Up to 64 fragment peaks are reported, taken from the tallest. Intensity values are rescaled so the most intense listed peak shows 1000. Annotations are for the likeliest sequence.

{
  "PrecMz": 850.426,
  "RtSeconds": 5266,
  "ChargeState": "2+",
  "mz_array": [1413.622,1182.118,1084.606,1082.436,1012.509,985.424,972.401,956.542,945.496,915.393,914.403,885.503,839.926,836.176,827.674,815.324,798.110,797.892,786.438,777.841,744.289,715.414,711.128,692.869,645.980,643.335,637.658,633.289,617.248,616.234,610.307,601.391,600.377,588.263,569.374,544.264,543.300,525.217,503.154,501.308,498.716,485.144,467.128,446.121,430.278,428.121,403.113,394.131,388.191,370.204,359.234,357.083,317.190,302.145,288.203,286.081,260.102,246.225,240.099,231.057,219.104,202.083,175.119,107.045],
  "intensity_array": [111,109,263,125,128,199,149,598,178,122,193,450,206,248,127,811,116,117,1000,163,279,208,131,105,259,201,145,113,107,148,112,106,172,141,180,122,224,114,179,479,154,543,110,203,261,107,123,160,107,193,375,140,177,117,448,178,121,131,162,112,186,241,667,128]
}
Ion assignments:
mz,ion
175.12,y1 +R
288.20,y2 +I
359.23,y3 +A
430.28,y4 +A
501.31,y5 +A
600.38,y6 +V
715.41,y7 +D
786.44,y8 +A
885.50,y9 +V
956.54,y10 +A
1084.61,y11 +Q
446.12,b4
503.15,b5 +G
616.23,b6 +L
744.29,b7 +Q
815.32,b8 +A
914.40,b9 +V
985.42,b10 +A
428.12,b4-H2O
485.14,b5-H2O
1082.44,b11-H2O
370.20,GLQA internal
Putative peptide: [-17.0265]-QC[+57.0215]SSGLQAVADVAAAIR (99%)
Mods: cyclisation to pyroglutamate on the N-terminus and carbamidomethylation on C2
Formula: C70H118N22O25S
Monoisotopic mass: 1698.8359 Da
Matched intensity: 56%
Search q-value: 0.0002
From protein: acetyl-CoA C-acyltransferase (L484_017921, W9RJR4)
Position in protein: 139-155
Measured neutral mass: 1698.837 Da

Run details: Origin (species): Morus alba. Experimental condition: material: suspension culture cells; extract: total protein, phenol extraction, tryptic digest; time: 72 h. The protease here was trypsin. MS2 spectra: CID, acquired on 6550 iFunnel Q-TOF LC/MS.